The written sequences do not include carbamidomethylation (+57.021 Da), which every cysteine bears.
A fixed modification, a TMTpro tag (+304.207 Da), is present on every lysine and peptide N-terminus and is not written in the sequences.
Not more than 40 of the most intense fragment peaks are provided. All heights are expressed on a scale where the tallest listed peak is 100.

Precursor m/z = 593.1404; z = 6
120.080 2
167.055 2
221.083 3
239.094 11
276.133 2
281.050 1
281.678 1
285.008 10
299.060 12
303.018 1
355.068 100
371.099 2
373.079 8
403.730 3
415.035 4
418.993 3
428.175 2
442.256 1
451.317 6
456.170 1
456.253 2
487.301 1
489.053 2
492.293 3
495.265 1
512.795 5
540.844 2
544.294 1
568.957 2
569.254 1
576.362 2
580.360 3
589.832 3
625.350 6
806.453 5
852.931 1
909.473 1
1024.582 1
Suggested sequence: RVS(ph)AILPGAPDNELPSNEVFQEPEEK (confidence 0.85)
PTMs: phosphorylation on S3
Molecular formula: C141[13C]14H248N35[15N]4O53P
Calculated mass: 3552.7998 Da
Mass error: -0.3 ppm
Bonds covered: 9 of 25
Residues whose order the peaks leave open: R1-I5, P7-G8, P10-E13, P15-E22, P23-E24
Fragment ions:
120.080 2 F immonium
167.055 2 none
221.083 3 none
239.094 11 none
276.133 2 none
281.050 1 none
281.678 1 y2-H2O++
285.008 10 none
299.060 12 none
303.018 1 none
355.068 100 none
371.099 2 none
373.079 8 none
403.730 3 y4++
415.035 4 none
418.993 3 none
428.175 2 none
442.256 1 none
451.317 6 y1+
456.170 1 none
456.253 2 b5++
487.301 1 none
489.053 2 none
492.293 3 none
495.265 1 none
512.795 5 b6++
540.844 2 b8-H3PO4++
544.294 1 none
568.957 2 none
569.254 1 none
576.362 2 b9-H3PO4++
580.360 3 y2+
589.832 3 b8++
625.350 6 b9++
806.453 5 y4+
852.931 1 b13++
909.473 1 b14++
1024.582 1 b6+

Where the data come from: The digesting enzyme was trypsin. Fragmented by HCD.